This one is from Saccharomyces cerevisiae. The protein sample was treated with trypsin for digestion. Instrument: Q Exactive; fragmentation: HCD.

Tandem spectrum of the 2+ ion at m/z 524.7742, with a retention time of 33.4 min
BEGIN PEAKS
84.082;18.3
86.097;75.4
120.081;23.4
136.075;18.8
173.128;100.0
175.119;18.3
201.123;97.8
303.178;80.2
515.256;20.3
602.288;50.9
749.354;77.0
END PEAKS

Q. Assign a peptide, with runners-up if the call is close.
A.
1. SLVFSPDQR (confidence 99%)

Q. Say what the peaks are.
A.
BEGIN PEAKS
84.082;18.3 [?]
86.097;75.4 [imm L/I]
120.081;23.4 [imm F]
136.075;18.8 [?]
173.128;100.0 [a2]
175.119;18.3 [y1]
201.123;97.8 [b2]
303.178;80.2 [y2]
515.256;20.3 [y4]
602.288;50.9 [y5]
749.354;77.0 [y6]
END PEAKS